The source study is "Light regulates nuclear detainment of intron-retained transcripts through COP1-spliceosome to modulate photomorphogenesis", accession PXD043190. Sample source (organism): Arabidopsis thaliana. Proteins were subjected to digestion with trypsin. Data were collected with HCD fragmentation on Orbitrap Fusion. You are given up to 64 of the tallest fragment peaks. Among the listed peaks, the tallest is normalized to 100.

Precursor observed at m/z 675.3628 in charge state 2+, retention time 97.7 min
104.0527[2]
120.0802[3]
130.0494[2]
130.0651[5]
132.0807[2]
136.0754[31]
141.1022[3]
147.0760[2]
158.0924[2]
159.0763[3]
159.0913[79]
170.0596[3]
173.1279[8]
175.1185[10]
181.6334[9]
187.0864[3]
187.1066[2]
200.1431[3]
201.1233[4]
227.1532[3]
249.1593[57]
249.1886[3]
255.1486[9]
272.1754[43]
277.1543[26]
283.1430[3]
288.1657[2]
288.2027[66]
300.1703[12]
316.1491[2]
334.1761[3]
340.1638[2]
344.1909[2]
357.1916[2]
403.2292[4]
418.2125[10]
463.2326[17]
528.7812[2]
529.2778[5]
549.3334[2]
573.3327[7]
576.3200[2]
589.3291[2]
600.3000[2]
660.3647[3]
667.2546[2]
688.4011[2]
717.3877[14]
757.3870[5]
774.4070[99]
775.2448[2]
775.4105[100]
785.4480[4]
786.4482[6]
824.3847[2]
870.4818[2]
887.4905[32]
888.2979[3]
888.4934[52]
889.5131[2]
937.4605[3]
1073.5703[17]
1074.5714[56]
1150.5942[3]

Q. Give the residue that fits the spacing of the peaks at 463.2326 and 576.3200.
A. A gap of 113.0874 fits leucine or isoleucine (L/I), residue mass 113.0841.

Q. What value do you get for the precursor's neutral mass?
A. M = (m/z − 1.00728) × 2 = 1348.711 Da.

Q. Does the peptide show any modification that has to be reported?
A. No modifications to list.

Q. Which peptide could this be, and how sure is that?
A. YIWIGGSGIDLR (99%)

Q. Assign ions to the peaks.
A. {"775.4105": "y8+ 13C", "774.4070": "y8+", "159.0913": "imm. W", "288.2027": "y2+", "249.1593": "a2+", "272.1754": "internal IW-CO", "887.4905": "y9+", "136.0754": "imm. Y", "277.1543": "b2+", "1073.5703": "y10+", "463.2326": "b3+", "717.3877": "y7+", "300.1703": "internal IW", "175.1185": "y1+", "573.3327": "y5+", "757.3870": "y8-NH3+", "403.2292": "y3+", "660.3647": "y6+", "576.3200": "b4+", "357.1916": "internal WIG", "158.0924": "y1-NH3+", "528.7812": "y10-NH3++"}

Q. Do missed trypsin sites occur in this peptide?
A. Zero.

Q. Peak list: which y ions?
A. y1, y2, y3, y5, y6, y7, y8, y9 and y10.

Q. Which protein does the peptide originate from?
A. Glutamine synthetase, chloroplastic/mitochondrial (GLN2, Q43127), residues 81 to 92; the same sequence is also encoded elsewhere (other genes: 2).